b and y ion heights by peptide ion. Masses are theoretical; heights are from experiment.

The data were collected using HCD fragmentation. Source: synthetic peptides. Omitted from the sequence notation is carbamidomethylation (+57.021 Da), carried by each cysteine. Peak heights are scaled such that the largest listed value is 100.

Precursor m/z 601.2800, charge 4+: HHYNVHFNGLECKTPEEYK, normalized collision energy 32
147.113 41 y1
275.125 38 b2
276.619 5 b4++
310.176 39 y2
333.161 21 y5++
383.685 3 y6++
394.683 22 b6++
395.182 13 y9+++
439.219 7 y3
525.239 19 b8++
527.747 22 y8++
553.749 35 b9++
568.261 13 y4
610.291 7 b10++
648.811 4 y10++
651.300 36 b5
665.314 100 y5
674.813 69 b11++
677.321 6 y11++
698.315 4 b17+++
709.998 6 y17+++
734.343 11 y12++
754.828 13 b12++
755.685 13 y18+++
766.362 41 y6
788.359 15 b6
807.877 12 y13++

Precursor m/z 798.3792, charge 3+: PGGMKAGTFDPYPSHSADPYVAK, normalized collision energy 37
147.113 37 y1
155.081 16 b2
212.103 52 b3
218.150 60 y2
317.218 26 y3
343.143 35 b4
471.238 23 b5
481.724 18 b10++
494.248 7 y9++
542.276 12 b6
577.334 100 y5
586.291 24 y11++
700.345 10 b8
763.398 10 y7
847.396 15 y15++
847.413 15 b9
850.430 21 y8
962.440 60 b10
1074.521 7 y10
1171.574 30 y11

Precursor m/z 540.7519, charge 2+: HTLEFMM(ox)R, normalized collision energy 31
175.119 19 y1
239.114 100 b2
352.198 4 b3
453.195 3 y3
481.241 7 b4
600.263 11 y4
628.309 5 b5
729.306 22 y5
759.349 4 b6
842.390 66 y6
943.438 62 y7

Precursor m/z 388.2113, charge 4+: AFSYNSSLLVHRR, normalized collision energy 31
175.119 54 y1
219.113 32 b2
234.643 11 y3++
284.177 27 y4++
306.145 19 b3
331.220 2 y2
340.719 91 y5++
397.261 100 y6++
440.777 82 y7++
468.279 12 y3
484.293 74 y8++
541.315 58 y9++
567.347 8 y4
622.847 13 y10++
666.363 14 y11++

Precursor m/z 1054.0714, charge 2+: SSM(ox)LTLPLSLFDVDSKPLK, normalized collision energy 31
147.113 1 y1
260.197 1 y2
322.107 12 b3
357.250 9 y3
435.191 7 b4
485.345 2 y4
536.238 16 b5
572.377 8 y5
649.323 9 b6
687.404 4 y6
729.914 9 y13++
746.375 2 b7
786.456 11 y14++
786.472 11 y7
836.980 1 y15++
859.459 1 b8
893.522 1 y16++
901.499 4 y8
967.039 1 y17++
1048.567 7 y9
1161.651 5 y10
1248.683 10 y11
1361.767 3 y12
1458.820 100 y13
1571.904 12 y14
1672.952 7 y15
1786.036 2 y16